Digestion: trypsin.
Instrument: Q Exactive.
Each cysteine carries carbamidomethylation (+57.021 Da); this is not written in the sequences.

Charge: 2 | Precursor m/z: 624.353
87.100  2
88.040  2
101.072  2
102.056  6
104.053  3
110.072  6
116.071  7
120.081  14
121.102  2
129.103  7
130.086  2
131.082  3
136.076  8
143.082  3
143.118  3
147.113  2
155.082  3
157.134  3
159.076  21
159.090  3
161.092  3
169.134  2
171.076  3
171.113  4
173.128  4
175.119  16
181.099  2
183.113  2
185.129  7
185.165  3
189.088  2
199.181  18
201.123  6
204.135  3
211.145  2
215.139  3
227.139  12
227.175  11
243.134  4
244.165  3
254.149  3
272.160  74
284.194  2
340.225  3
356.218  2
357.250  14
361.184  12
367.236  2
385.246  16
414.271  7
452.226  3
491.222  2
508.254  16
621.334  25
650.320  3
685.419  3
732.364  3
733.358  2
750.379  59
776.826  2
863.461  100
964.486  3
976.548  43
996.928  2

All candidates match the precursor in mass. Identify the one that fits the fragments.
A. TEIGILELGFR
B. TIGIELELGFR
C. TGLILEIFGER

C.

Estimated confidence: very high
Fragment annotation: 102.056: immonium E, 120.081: immonium F, 131.082: a2+, 143.118: internal GL-CO, 159.076: b2+, 171.113: internal GL, 175.119: y1+, 199.181: internal LI-CO, 215.139: internal LE-CO, 227.175: internal LI, 243.134: internal LE, 244.165: a3+, 254.149: b3-H2O+, 272.160: b3+, 356.218: internal ILE, 357.250: a4+, 361.184: y3+, 367.236: b4-H2O+, 385.246: b4+, 491.222: y4-NH3+, 508.254: y4+, 621.334: y5+, 732.364: y6-H2O+, 733.358: y6-NH3+, 750.379: y6+, 863.461: y7+, 976.548: y8+